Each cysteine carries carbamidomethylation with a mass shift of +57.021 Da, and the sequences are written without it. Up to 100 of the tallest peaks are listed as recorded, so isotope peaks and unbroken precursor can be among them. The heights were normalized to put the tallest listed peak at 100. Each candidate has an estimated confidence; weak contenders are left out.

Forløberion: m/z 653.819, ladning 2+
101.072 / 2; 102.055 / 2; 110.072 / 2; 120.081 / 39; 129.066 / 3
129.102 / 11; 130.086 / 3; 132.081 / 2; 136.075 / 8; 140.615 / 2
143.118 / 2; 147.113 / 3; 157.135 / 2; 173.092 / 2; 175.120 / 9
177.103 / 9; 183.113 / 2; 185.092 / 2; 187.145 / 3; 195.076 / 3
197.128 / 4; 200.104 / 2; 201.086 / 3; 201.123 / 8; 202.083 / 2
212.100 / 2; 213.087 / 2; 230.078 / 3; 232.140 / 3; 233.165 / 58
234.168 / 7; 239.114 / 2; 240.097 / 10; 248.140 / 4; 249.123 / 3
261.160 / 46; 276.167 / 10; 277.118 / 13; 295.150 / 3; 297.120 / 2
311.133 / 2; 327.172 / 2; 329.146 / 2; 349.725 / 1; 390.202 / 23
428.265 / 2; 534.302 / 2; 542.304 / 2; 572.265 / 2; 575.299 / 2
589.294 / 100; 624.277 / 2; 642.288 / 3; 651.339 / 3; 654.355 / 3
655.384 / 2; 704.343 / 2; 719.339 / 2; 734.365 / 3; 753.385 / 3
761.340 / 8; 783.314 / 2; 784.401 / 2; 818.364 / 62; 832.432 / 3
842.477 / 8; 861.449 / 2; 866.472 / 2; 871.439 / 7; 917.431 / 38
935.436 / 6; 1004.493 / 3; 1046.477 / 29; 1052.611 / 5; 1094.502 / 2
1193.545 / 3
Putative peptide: LFEVGGDPSETR
Probability: 0.99
Other possibilities: none
PTMs: none
Matched intensity: 72%
Backbone bonds with an ion: 8 of 11
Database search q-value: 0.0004
Source protein: Serine/threonine-protein phosphatase (BJF96_g5937, A0A2J8ESA1)
Protein positions: 141-152
Marked peaks: 102.055 imm. E, 120.081 imm. F, 175.120 y(1), 185.092 internal PS, 213.087 internal DP, 230.078 internal GGD, 233.165 a(2), 234.168 a(2) isotope, 249.123 internal FE-CO, 261.160 b(2), 276.167 y(2), 277.118 internal FE, 329.146 internal VGGD, 390.202 b(3), 572.265 y(5)-NH3, 589.294 y(5), 761.340 y(7), 818.364 y(8), 917.431 y(9), 1046.477 y(10), 1193.545 y(11)

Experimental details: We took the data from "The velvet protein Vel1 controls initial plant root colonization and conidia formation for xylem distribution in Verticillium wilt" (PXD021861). The biological material was derived from Verticillium dahliae JR2. Proteins were subjected to digestion with trypsin. The instrument used was Q Exactive HF. The software merged each recognised isotope cluster into one peak at charge 1.